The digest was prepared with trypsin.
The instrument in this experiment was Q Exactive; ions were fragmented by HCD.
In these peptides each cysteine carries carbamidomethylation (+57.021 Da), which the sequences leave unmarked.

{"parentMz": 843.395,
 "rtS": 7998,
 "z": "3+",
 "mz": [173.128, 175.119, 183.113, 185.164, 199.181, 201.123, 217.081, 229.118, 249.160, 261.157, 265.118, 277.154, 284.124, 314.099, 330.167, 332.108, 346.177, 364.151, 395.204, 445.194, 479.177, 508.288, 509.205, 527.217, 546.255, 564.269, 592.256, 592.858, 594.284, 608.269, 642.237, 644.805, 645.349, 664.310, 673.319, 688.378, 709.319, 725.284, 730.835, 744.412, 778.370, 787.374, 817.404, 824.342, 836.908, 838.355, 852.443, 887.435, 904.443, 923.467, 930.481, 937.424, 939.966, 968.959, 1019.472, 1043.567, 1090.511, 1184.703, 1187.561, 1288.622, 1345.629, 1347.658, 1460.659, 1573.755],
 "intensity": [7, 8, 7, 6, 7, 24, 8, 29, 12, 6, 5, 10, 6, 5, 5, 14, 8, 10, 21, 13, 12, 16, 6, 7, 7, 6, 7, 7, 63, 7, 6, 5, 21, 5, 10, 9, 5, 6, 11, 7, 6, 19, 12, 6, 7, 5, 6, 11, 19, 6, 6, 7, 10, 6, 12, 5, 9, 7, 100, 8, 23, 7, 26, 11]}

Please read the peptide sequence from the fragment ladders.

The precursor has m/z 843.395 and charge 3+, which gives a neutral mass of 2527.163 Da.

y fragments, read from the C-terminus, starting with one water and one proton (19.018):
y1 175.119: +156.101 = R
y3 395.204: +220.085 = tentatively G + Y, order unknown
y4 508.288: +113.084 = L/I
y5 645.349: +137.061 = H
y6 744.412: +99.063 = V
y7 904.443: +160.031 = C(+57.02)
y8 1019.472: +115.029 = D
y9 1090.511: +71.039 = A
y10 1187.561: +97.050 = P
y11 1288.622: +101.061 = T
y12 1345.629: +57.007 = G
y13 1460.659: +115.030 = D
y14 1573.755: +113.096 = L/I
The whole peptide (MH+) lies 954.42 above the last y ion, matching residues left unassigned

b ions, from the N-terminus, starting at a proton (1.007):
b2 229.118: +228.111 = tentatively D + L/I, or E + V, or M + P, order unknown
b3 330.167: +101.049 = T
b4 445.194: +115.027 = D
b5 592.256: +147.062 = F

Given the precursor mass, the b ion at 592.256 and the y ion at 1573.755 break bonds that are 363.17 apart: residues left unassigned

Combined: [gap 228.111]TDF[gap 363.17]LDGTPADCVHL[gap 220.085]R. These steps give only the mass of each gap. L is written for L/I.

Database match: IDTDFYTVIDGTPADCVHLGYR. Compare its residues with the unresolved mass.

The gap of 228.111 is ID, calculated 228.111.
The gap of 363.17 is YTV, calculated 363.179.
The gap of 220.085 is GY, calculated 220.085.
The whole peptide comes to 2527.169 Da, against 2527.163 measured.

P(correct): 0.99
Explained peaks:
m/z 175.119: y(1) +R
m/z 395.204: y(3) +GY
m/z 508.288: y(4) +L
m/z 645.349: y(5) +H
m/z 744.412: y(6) +V
m/z 904.443: y(7) +C
m/z 1019.472: y(8) +D
m/z 1090.511: y(9) +A
m/z 1187.561: y(10) +P
m/z 594.284: y(10)(2+)
m/z 1288.622: y(11) +T
m/z 644.805: y(11)(2+)
m/z 1345.629: y(12) +G
m/z 673.319: y(12)(2+)
m/z 1460.659: y(13) +D
m/z 730.835: y(13)(2+)
m/z 1573.755: y(14) +I
m/z 787.374: y(14)(2+)
m/z 836.908: y(15)(2+) +V
m/z 887.435: y(16)(2+) +T
m/z 968.959: y(17)(2+) +Y
m/z 229.118: b(2) +ID
m/z 330.167: b(3) +T
m/z 445.194: b(4) +D
m/z 592.256: b(5) +F
m/z 664.310: y(12)-H2O(2+)
m/z 778.370: y(14)-H2O(2+)
m/z 838.355: b(7)-H2O
m/z 937.424: b(8)-H2O
m/z 201.123: a(2)
m/z 564.269: a(5)
m/z 217.081: internal DT
m/z 265.118: internal YT
m/z 284.124: internal PAD
m/z 314.099: internal DTD-H2O
m/z 332.108: internal DTD
m/z 364.151: internal TDF
m/z 479.177: internal DTDF
m/z 527.217: internal TDFY